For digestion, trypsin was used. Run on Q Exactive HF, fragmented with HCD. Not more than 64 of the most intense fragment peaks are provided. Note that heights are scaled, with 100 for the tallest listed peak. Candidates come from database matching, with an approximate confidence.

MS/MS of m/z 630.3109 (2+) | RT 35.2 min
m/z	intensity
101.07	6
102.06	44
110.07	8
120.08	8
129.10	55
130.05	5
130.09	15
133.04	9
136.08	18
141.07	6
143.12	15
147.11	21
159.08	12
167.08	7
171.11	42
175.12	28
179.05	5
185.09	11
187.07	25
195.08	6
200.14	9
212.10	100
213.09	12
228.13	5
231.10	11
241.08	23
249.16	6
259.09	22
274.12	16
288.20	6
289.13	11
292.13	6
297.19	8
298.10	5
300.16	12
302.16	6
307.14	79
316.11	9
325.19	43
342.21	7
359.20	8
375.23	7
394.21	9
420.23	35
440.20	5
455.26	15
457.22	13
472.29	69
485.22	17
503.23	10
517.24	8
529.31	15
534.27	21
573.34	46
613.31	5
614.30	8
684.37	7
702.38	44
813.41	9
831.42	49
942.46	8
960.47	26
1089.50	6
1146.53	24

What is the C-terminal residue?
Residue: arginine (R).

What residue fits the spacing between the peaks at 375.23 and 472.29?
The residue mass of proline (P) is 97.05, which matches the gap of 97.06.

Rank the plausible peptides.
LGEEEETPSIR
Confidence: 0.99

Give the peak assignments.
immonium E	102.06
a2	143.12
b2	171.11
y1	175.12
y2	288.20
internal GEE-18	298.10
b3	300.16
internal GEE	316.11
y3	375.23
y4-17	455.26
y4	472.29
y5	573.34
y6-18	684.37
y6	702.38
y7-18	813.41
y7	831.42
y8-18	942.46
y8	960.47
y9	1089.50
y10	1146.53

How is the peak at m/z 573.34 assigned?
mz=573.34; ion=y5; description=the last 5 residues (TPSIR), charge 1+